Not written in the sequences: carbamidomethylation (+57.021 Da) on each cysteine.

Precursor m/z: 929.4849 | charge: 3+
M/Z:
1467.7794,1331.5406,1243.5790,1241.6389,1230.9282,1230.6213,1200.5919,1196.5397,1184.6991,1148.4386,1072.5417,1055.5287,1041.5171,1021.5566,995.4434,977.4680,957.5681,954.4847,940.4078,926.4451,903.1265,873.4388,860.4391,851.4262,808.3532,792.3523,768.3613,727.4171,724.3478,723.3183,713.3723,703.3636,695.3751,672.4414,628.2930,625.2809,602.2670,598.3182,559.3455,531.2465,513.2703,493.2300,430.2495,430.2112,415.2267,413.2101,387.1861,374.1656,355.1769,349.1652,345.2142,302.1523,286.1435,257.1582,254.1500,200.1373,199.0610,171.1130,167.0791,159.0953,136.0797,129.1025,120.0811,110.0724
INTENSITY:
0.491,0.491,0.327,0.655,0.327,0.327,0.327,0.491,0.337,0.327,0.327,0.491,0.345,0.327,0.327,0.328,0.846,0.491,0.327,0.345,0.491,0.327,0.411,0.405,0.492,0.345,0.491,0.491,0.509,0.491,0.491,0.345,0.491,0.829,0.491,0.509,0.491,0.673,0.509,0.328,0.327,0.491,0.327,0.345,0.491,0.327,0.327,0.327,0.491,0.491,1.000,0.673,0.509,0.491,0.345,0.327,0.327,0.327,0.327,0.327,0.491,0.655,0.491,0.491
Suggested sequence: SGLQYSSPAPFGQPGQNIGEVLLTPTK
Conf.: 60%
Measured neutral mass: 2785.433 Da
Fragment annotation:
120.08,imm(F)
129.10,y1-H2O
345.21,y3
531.25,b5-H2O
559.35,y5
672.44,y6
723.32,b7
957.57,y9
1184.70,y11

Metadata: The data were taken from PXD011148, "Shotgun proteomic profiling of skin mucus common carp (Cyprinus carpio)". The biological source of the sample is Cyprinus carpio. Mucus solubilized in urea/thiourea/CHAPS lysis buffer, sonicated; 1D SDS-PAGE, silver staining, in-gel trypsin digestion; nano-LC on a 25 cm PepMap C18 column, TripleTOF 5600+ with IDA library runs and SWATH quantification. The digesting enzyme was trypsin. Analysis was carried out on TripleTOF 5600.